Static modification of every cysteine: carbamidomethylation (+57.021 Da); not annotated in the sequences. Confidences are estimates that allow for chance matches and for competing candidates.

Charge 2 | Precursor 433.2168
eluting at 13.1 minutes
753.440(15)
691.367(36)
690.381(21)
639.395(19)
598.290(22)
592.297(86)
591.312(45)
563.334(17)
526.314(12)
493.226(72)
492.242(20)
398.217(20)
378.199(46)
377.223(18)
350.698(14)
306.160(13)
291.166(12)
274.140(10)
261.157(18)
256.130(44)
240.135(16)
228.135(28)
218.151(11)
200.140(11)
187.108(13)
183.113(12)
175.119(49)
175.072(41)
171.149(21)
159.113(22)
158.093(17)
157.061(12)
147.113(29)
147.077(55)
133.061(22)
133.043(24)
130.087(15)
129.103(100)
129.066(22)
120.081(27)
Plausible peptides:
1. SSVVN(+0.98)SGSK, near certain, 99%
Elemental formula: C34H60N10O16 | Calculated mass: 864.4189 Da | Intensity explained: 54% | Bonds covered: 6 of 8 | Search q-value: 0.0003 | Protein: Inter-alpha-trypsin inhibitor heavy chain 2 (itih2, A0A8C4NZU9) | Organism: Dicentrarchus labrax | Measured neutral mass: 864.419 Da
Fragment assignments:
147.113 → y1
291.166 → y3
378.199 → y4
493.226 → y5
592.297 → y6
691.367 → y7
175.072 → b2
274.140 → b3
129.103 → y1-H2O
130.087 → y1-NH3
157.061 → b2-H2O
256.130 → b3-H2O
147.077 → a2
159.113 → int SV-CO
187.108 → int SV

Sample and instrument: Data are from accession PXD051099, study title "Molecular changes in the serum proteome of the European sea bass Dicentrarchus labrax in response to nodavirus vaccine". Source organism: Dicentrarchus labrax. The sample: material: blood serum. Digestion enzyme: trypsin. Instrument for these spectra: Orbitrap Exploris 480.